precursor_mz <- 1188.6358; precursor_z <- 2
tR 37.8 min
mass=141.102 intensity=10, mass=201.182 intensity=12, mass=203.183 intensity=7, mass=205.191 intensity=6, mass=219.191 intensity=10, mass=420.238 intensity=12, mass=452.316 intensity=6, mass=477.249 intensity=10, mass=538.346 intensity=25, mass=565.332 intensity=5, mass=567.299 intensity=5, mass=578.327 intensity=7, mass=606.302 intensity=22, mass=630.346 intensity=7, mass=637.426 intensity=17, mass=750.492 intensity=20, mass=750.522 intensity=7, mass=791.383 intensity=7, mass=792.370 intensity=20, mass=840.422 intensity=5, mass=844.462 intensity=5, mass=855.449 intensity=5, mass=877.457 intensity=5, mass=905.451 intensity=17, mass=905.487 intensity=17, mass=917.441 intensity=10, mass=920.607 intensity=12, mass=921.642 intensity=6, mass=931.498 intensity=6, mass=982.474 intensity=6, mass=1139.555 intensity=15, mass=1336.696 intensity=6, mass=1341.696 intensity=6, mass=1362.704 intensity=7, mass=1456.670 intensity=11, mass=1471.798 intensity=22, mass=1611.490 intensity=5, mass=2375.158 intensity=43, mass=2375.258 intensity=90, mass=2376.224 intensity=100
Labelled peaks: 538.35 -> y2, 637.43 -> y3, 750.49 -> y4, 920.61 -> y6, 1471.80 -> y11, 420.24 -> b1, 606.30 -> b3, 792.37 -> b4, 905.45 -> b5, 1139.56 -> b7, 1456.67 -> b10, 877.46 -> y13-NH3++
Shortlist:
1. (itraq8)-DGEWLYADSDGIIVSK(itraq8), 99%
Modified residues: an iTRAQ 8-plex tag on the N-terminus and an iTRAQ 8-plex tag on K16 | Elemental formula: C93[13C]14H166N24[15N]2O34 | Calculated mass: 2375.2470 Da | Precursor mass error: +4.2 ppm | Bonds covered: 9 of 15 | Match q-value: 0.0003 | Order not fixed by the main ion series: G2-E3, Y6-A7, D8-D10, G11-I12, S15-K16

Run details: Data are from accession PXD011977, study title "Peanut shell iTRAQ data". The analysed material came from Arachis hypogaea. Sample conditions: run type: fraction series; material: shell; extract: high-pH reversed-phase peptide fraction; itraq channels: mixed treatment conditions. Digestion protease: trypsin. MS instrument: TripleTOF 5600.